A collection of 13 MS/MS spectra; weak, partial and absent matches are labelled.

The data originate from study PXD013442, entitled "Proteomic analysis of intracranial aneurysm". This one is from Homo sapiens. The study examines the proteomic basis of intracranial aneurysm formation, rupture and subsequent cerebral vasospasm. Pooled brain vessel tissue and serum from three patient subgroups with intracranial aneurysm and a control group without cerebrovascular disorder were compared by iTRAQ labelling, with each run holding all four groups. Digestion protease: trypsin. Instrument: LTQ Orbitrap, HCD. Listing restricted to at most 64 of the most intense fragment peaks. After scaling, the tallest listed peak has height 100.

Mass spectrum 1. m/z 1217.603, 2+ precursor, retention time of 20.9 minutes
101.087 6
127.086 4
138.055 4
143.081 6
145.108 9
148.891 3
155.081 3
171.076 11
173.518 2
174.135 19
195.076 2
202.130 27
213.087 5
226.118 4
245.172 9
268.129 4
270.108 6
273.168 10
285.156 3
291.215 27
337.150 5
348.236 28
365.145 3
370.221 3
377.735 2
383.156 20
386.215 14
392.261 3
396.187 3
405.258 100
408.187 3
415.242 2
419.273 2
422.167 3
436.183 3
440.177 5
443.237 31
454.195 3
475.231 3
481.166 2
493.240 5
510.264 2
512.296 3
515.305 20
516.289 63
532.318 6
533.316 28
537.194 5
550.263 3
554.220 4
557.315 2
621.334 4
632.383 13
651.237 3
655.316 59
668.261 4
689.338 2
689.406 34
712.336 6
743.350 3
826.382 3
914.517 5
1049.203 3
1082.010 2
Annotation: 291.215: y1 +K(+144.10), 348.236: y2 +G, 405.258: y3 +G, 533.316: y4 +Q, 632.383: y5 +V, 689.406: y6 +G, 914.517: y8 +PQ, 202.130: b1 +(+144.10)-G, 273.168: b2 +A, 386.215: b3 +P(+15.99), 443.237: b4 +G, 655.316: b6 +PD, 712.336: b7 +G, 826.382: b8 +N, 515.305: y4-H2O, 516.289: y4-NH3, 174.135: a1, 245.172: a2, 415.242: a4, 127.086: int GP-CO, 143.081: int P(+15.99)G-CO, 155.081: int GP, 171.076: int P(+15.99)G, 213.087: int PD, 226.118: int PQ, 268.129: int P(+15.99)GP, 270.108: int GPD, 285.156: int QGV, 383.156: int P(+15.99)GPD, 396.187: int QGPP(+15.99), 440.177: int P(+15.99)GPDG, 493.240: int PP(+15.99)GPQ, 510.264: int PQGVQ, 550.263: int PP(+15.99)GPQG, 554.220: int P(+15.99)GPDGN, 145.108: tag ion
Putative IDs:
1) (+144.10)-GAP(+15.99)GPDGNNGAQGPP(+15.99)GPQGVQGGK(+144.10)	likely, 70%

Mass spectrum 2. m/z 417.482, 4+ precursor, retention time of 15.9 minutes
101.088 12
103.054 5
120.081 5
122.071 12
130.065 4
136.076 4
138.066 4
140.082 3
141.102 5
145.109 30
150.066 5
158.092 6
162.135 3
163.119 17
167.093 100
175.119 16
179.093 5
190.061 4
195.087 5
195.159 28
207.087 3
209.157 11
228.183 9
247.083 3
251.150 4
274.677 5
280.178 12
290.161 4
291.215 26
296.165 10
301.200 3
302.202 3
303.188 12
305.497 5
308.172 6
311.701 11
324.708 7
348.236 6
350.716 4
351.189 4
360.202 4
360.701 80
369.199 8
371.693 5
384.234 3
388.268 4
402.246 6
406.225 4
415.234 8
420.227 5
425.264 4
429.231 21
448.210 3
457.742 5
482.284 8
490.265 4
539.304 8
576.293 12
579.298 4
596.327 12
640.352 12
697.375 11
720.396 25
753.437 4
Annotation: 175.119: y1 +R, 369.199: y2 +H(+57.02), 482.284: y3 +L, 596.327: y4 +N, 697.375: y5 +T, 209.157: b1^2 +(+144.10)-K(+144.10), 274.677: b2^2 +M, 303.188: b3^2 +G, 720.396: b4 +D, 360.701: b4^2, 429.231: b5^2 +H, 158.092: y1-NH3, 351.189: y2-H2O, 579.298: y4-NH3, 420.227: b5-H2O^2, 145.109: tag ion
Putative IDs:
1) (+144.10)-K(+144.10)MGDHLTNLH(+57.02)R	likely, 70%

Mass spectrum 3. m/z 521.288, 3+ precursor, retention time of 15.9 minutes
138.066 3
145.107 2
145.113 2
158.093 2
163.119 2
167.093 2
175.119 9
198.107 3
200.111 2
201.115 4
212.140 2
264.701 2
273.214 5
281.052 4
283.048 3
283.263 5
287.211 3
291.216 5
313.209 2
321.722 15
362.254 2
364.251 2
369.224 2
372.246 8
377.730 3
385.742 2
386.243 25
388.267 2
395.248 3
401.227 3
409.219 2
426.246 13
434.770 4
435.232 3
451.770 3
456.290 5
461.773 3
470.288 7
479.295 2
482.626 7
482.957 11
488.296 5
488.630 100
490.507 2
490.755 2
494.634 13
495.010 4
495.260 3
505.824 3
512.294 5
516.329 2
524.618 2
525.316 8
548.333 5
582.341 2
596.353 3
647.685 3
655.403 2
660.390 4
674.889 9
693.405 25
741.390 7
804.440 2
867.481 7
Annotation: 175.119: y1 +R, 369.224: y3 +PP, 426.246: y4 +G, 525.316: y5 +V, 596.353: y6 +A, 693.405: y7 +P, 287.211: b2^2 +(+144.10)-RK(+144.10), 435.232: b4^2 +S(+79.97)E, 158.093: y1-NH3, 409.219: y4-NH3, 804.440: y8-H2O, 582.341: y10-H3PO4^2, 321.722: b3-H3PO4^2, 386.243: b4-H3PO4^2, 434.770: b5-H3PO4^2, 470.288: b6-H3PO4^2, 548.333: b8-H3PO4^2, 273.214: a1, 488.630: precursor-H3PO4^3
Putative IDs:
1) (+144.10)-RK(+144.10)S(+79.97)EPAVGPPR	near certain, 98%

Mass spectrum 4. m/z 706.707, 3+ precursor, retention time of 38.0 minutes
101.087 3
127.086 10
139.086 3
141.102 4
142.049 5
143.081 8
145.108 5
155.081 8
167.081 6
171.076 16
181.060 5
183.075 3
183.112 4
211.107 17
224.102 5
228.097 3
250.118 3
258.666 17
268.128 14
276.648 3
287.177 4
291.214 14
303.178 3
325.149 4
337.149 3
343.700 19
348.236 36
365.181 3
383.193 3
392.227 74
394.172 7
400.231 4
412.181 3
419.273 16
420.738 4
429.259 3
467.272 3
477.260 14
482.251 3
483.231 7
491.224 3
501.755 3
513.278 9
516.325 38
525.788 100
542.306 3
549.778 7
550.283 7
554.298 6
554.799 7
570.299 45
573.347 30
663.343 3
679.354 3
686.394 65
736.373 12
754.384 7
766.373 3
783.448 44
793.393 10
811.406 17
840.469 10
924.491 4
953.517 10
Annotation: 291.214: y1 +K(+144.10), 348.236: y2 +G, 419.273: y3 +A, 516.325: y4 +P, 258.666: y4^2, 573.347: y5 +G, 287.177: y5^2, 686.394: y6 +P(+15.99), 343.700: y6^2, 783.448: y7 +P, 392.227: y7^2, 840.469: y8 +G, 420.738: y8^2, 953.517: y9 +P(+15.99), 477.260: y9^2, 525.788: y10^2 +P, 554.298: y11^2 +G, 303.178: b2 +(+144.10)-TG, 400.231: b3 +P, 513.278: b4 +P(+15.99), 570.299: b5 +G, 754.384: b7 +PS, 811.406: b8 +G, 924.491: b9 +I, 736.373: b7-H2O, 793.393: b8-H2O, 542.306: a5, 127.086: int GP-CO, 143.081: int P(+15.99)G-CO, 155.081: int GP, 171.076: int P(+15.99)G, 183.112: int PP(+15.99)-CO, 211.107: int PP(+15.99), 268.128: int GPP(+15.99), 325.149: int GPP(+15.99)G, 365.181: int PP(+15.99)GP, 412.181: int P(+15.99)GPSG, 145.108: tag ion, 554.799: y11^2 iso1
Putative IDs:
1) (+144.10)-TGPP(+15.99)GPSGISGPP(+15.99)GPP(+15.99)GPAGK(+144.10)	likely, 75%

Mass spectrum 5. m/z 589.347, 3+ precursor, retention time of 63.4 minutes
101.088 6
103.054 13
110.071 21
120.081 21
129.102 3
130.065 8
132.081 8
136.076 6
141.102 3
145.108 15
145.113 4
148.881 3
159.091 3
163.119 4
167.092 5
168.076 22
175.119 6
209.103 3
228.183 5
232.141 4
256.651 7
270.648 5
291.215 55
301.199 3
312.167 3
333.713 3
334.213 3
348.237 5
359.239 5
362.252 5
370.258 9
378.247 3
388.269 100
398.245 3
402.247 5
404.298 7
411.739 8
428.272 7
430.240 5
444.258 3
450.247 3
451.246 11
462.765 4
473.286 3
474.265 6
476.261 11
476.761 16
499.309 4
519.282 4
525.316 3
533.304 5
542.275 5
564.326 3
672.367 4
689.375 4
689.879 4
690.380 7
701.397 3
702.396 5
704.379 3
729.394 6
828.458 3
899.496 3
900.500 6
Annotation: 291.215: y1 +K(+144.10), 388.269: y2 +P, 444.258: b3 +(+144.10)-LEG, 672.367: b5 +VE, 729.394: b6 +G, 828.458: b7 +V, 899.496: b8 +A, 689.375: b12^2, 370.258: y2-H2O, 525.316: b4-H2O, 359.239: a2, 701.397: a6, 110.071: imm. H, 145.108: tag ion, 689.879: b12^2 iso1, 690.380: b12^2 iso2, 702.396: a6 iso1, 900.500: b8 iso1
Putative IDs:
1) (+144.10)-LEGVEGVAHIIDPK(+144.10) isolated at M+1	very likely, 90%

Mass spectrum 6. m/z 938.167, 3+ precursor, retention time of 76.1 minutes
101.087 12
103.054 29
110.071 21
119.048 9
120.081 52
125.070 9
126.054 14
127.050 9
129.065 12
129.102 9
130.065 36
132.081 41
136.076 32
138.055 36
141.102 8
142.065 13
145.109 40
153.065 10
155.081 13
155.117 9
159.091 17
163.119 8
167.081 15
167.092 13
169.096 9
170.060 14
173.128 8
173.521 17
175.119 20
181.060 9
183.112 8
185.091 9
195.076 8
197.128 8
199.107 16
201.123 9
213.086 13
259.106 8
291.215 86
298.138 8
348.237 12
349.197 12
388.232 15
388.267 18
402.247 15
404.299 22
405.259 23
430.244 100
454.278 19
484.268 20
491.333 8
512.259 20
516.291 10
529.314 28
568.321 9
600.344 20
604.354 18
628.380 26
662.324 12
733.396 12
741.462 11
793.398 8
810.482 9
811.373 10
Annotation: 291.215: y1 +K(+144.10), 405.259: y2 +N, 604.354: y4 +AQ, 733.396: y5 +E, 793.398: y13^2, 430.244: b3 +(+144.10)-IGD, 529.314: b4 +V, 628.380: b5 +V, 741.462: b6 +L, 388.232: y2-NH3, 516.291: y3-NH3, 810.482: b7-H2O, 402.247: a3, 110.071: imm. H, 145.109: tag ion
Putative IDs:
1) (+144.10)-IGDVVLSIDGINAQGMTHLEAQNK(+144.10) isolated at M+1	very likely, 85%

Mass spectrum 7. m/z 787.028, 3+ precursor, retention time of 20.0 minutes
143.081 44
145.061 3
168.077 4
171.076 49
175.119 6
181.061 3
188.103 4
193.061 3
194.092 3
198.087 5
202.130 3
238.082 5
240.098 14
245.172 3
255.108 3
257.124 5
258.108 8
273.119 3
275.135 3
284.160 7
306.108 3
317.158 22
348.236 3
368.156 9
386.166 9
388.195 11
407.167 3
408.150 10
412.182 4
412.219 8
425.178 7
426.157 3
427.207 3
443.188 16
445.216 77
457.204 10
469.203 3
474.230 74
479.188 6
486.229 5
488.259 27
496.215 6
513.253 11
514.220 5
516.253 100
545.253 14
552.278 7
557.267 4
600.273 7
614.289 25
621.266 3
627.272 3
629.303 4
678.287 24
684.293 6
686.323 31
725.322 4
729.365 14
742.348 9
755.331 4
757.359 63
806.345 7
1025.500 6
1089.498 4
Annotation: 175.119: y1 +R, 474.230: y4 +P(+15.99)GE, 621.266: y5 +M(+15.99), 678.287: y6 +G, 806.345: y7 +Q, 1089.498: y10 +P(+15.99)GL, 545.253: y10^2, 202.130: b1 +(+144.10)-G, 317.158: b2 +D, 388.195: b3 +A, 445.216: b4 +G, 516.253: b5 +A, 629.303: b6 +P(+15.99), 686.323: b7 +G, 757.359: b8 +A, 457.204: y4-NH3, 557.267: y5-CH4SO, 614.289: y6-CH4SO, 742.348: y7-CH4SO, 1025.500: y10-CH4SO, 513.253: y10-CH4SO^2, 600.273: y12-H2O^2, 427.207: b4-H2O, 488.259: a5, 729.365: a8, 143.081: int P(+15.99)G-CO, 145.061: int GS, 171.076: int P(+15.99)G, 240.098: int P(+15.99)GS-H2O, 255.108: int GSQ-H2O, 257.124: int QGA, 258.108: int P(+15.99)GS, 273.119: int GSQ, 284.160: int P(+15.99)GL, 386.166: int P(+15.99)GSQ, 412.182: int P(+15.99)GAP(+15.99)G, 412.219: int P(+15.99)GLQ, 443.188: int P(+15.99)GSQG
Putative IDs:
1) (+144.10)-GDAGAP(+15.99)GAP(+15.99)GSQGAP(+15.99)GLQGM(+15.99)P(+15.99)GER	likely, 75%

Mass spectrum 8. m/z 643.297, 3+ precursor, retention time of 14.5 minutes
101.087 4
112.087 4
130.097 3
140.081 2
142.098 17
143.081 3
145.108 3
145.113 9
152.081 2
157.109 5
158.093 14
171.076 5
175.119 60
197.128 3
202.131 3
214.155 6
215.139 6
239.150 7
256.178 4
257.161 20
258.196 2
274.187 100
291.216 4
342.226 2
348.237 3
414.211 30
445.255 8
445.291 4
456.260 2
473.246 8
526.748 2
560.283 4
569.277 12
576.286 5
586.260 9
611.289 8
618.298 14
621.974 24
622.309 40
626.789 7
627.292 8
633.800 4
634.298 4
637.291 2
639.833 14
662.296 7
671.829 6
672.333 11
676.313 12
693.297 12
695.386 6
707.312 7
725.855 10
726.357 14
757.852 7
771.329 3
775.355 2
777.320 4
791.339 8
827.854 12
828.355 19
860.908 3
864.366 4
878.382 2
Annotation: 175.119: y1 +R, 274.187: y2 +V, 693.297: y6, 569.277: y9^2 +K(+144.10)GD, 626.789: y10^2 +D, 771.329: y12^2 +C(+71.04)D, 258.196: b1 +(+144.10)-I, 676.313: b4 +EC(+71.04)D, 791.339: b5 +D, 618.298: b8^2 +K(+144.10)GD, 827.854: b12^2, 157.109: y1-H2O, 158.093: y1-NH3, 256.178: y2-H2O, 257.161: y2-NH3, 637.291: precursor-H2O^3, 445.255: int DK(+144.10)G, 560.283: int DDK(+144.10)G, 112.087: imm. R-NH3, 627.292: y10^2 iso1, 828.355: b12^2 iso1
Putative IDs:
1) (+144.10)-IEC(+71.04)DDK(+144.10)GDGSC(+57.02)DVR	likely, 70%

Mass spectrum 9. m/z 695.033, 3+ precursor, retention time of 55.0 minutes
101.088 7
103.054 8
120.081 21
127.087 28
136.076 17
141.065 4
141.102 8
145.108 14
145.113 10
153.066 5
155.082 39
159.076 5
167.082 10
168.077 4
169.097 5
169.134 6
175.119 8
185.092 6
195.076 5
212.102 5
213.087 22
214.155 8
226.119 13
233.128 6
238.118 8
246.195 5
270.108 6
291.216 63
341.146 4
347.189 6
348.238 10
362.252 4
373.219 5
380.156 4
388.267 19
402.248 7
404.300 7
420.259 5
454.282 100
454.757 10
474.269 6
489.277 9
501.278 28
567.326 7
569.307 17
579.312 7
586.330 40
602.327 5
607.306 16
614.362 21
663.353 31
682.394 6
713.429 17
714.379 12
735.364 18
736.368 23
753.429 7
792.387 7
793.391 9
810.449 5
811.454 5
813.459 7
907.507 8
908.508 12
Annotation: 291.216: y1 +K(+144.10), 454.282: y2 +Y, 569.307: y3 +D, 682.394: y4 +L, 753.429: y5 +A, 810.449: y6 +G, 907.507: y7 +P, 347.189: b2 +(+144.10)-MA, 607.306: b4 +PY, 735.364: b5 +Q, 792.387: b6 +G, 579.312: a4, 226.119: int PGA, 270.108: int GPD, 341.146: int GPDA, 136.076: imm. Y, 736.368: b5 iso1, 793.391: b6 iso1, 811.454: y6 iso1, 908.508: y7 iso1
Putative IDs:
1) (+144.10)-MAPYQGPDAVPGALDYK(+144.10) isolated at M+2	very likely, 90%

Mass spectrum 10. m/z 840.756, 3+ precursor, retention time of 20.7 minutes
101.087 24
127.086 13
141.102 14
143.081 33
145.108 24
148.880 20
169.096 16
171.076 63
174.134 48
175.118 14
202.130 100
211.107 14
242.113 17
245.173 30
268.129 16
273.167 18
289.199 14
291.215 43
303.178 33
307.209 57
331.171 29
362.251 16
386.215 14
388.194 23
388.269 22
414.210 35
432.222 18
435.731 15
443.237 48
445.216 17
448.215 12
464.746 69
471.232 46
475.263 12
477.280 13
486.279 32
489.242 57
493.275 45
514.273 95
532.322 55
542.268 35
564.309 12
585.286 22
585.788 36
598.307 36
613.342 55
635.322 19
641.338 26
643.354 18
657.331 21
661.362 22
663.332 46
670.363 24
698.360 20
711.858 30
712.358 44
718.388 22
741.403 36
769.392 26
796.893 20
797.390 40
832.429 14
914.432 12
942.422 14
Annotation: 291.215: y1 +K(+144.10), 477.280: y3 +GE, 661.362: y5 +P(+15.99)A, 718.388: y6 +G, 464.746: y8^2 +PP(+15.99), 598.307: y11^2 +PP(+15.99)G, 202.130: b1 +(+144.10)-G, 331.171: b2 +E, 432.222: b3 +T, 489.242: b4 +G, 657.331: b6 +PA, 435.731: b8^2 +GR, 585.286: b11^2 +P(+15.99)GE, 663.332: b13^2 +VG, 711.858: b14^2 +P, 796.893: b16^2 +P(+15.99)G, 643.354: y5-H2O, 414.210: b3-H2O, 471.232: b4-H2O, 174.134: a1, 303.178: a2, 242.113: int GP(+15.99)A, 268.129: int GPP(+15.99), 145.108: tag ion, 712.358: b14^2 iso1
Putative IDs:
1) (+144.10)-GETGPAGRP(+15.99)GEVGPP(+15.99)GPP(+15.99)GP(+15.99)AGEK(+144.10)	likely, 65%

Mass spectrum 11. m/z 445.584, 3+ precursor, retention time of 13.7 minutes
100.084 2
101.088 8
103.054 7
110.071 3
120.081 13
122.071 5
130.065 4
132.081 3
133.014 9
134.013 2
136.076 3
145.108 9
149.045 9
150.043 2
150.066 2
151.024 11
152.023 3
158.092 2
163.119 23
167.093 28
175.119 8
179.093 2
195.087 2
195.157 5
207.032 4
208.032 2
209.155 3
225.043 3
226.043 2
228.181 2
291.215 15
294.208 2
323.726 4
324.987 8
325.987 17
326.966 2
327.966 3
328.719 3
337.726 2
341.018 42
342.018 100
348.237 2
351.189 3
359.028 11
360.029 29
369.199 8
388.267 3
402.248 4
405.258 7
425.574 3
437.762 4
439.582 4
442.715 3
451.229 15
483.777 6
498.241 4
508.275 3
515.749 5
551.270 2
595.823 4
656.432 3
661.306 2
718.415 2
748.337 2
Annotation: 175.119: y1 +R, 369.199: y2 +H(+57.02), 498.241: y3 +E, 661.306: y4 +Y, 748.337: y5 +S, 209.155: b1^2 +(+144.10)-K(+144.10), 294.208: b3^2 +LG, 337.726: b4^2 +S, 483.777: b6^2 +YE, 158.092: y1-NH3, 351.189: y2-H2O, 656.432: b4-H2O, 328.719: b4-H2O^2, 439.582: precursor-H2O^3, 110.071: imm. H, 136.076: imm. Y, 145.108: tag ion
Putative IDs:
1) (+144.10)-K(+144.10)LGSYEH(+57.02)R	toss-up, 40%

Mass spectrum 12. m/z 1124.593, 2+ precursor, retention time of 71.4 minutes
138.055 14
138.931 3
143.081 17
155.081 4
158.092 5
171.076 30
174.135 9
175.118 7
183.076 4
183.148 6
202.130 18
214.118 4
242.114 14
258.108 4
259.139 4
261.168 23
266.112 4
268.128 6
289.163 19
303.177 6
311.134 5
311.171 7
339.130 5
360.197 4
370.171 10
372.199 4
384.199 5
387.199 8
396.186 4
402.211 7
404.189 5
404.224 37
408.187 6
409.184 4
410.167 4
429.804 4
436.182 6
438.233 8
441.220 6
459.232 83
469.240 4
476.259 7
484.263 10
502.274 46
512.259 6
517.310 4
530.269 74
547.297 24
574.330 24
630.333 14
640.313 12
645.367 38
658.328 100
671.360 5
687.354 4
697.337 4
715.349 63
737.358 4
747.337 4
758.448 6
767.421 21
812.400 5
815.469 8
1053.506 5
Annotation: 175.118: y1 +R, 303.177: y3 +GA, 404.224: y4 +T, 517.310: y5 +I, 574.330: y6 +G, 645.367: y7 +A, 758.448: y8 +I, 815.469: y9 +G, 767.421: y17^2, 202.130: b1 +(+144.10)-G, 289.163: b2 +S, 402.211: b3 +P(+15.99), 459.232: b4 +G, 530.269: b5 +A, 658.328: b6 +Q, 715.349: b7 +G, 812.400: b8 +P, 1053.506: b11 +P(+15.99)GA, 158.092: y1-NH3, 387.199: y4-NH3, 384.199: b3-H2O, 441.220: b4-H2O, 512.259: b5-H2O, 640.313: b6-H2O, 697.337: b7-H2O, 174.135: a1, 261.168: a2, 502.274: a5, 630.333: a6, 687.354: a7, 143.081: int P(+15.99)G-CO, 155.081: int GP, 171.076: int P(+15.99)G, 242.114: int P(+15.99)GA, 258.108: int SP(+15.99)G, 268.128: int GPP(+15.99), 370.171: int P(+15.99)GAQ, 396.186: int QGPP(+15.99), 438.233: int P(+15.99)GPLG
Putative IDs:
1) (+144.10)-GSP(+15.99)GAQGPP(+15.99)GAP(+15.99)GPLGIAGITGAR	likely, 70%

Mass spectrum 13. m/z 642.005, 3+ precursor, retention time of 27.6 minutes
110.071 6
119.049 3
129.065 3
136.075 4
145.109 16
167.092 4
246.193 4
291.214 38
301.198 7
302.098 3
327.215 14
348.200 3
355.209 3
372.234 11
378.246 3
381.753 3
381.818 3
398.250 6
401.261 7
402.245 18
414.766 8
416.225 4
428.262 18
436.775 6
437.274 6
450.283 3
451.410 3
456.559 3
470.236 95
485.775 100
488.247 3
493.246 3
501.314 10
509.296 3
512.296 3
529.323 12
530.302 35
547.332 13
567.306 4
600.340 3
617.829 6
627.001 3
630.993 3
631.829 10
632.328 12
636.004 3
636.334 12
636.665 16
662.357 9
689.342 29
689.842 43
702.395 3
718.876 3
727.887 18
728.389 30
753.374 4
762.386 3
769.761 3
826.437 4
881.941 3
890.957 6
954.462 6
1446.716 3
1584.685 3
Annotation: none made
Putative IDs: unidentified